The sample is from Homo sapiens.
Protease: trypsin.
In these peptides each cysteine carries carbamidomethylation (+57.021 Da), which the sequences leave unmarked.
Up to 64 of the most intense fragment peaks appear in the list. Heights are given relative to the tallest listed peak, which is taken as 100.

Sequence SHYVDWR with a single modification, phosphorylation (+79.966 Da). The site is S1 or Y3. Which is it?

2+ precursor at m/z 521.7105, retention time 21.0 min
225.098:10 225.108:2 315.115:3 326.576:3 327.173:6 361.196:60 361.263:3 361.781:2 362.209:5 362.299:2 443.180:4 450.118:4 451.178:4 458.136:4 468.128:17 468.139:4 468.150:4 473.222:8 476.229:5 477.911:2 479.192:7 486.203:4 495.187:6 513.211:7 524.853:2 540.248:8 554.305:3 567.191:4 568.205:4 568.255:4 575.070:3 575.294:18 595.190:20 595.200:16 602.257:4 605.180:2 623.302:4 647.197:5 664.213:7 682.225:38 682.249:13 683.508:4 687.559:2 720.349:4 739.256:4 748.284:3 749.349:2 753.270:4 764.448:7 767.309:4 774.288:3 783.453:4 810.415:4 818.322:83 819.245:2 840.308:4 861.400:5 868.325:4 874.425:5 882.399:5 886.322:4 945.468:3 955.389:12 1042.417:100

Compatible with b2 at 225.098, y5 at 818.322 and y6 at 955.389: Y3. Not compatible: S1. Localized to Y3: SHY[Phospho]VDWR.

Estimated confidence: 0.99
Peak annotations: b2 = 225.098 | y2 = 361.196 | b3-H2O = 450.118 | int Y[Phospho]VD = 458.136 | b3 = 468.128 | y3 = 476.229 | b4 = 567.191 | y4 = 575.294 | int HY[Phospho]VD = 595.190 | b5-H2O = 664.213 | b5 = 682.225 | y5 = 818.322 | y6 = 955.389 | precursor = 1042.417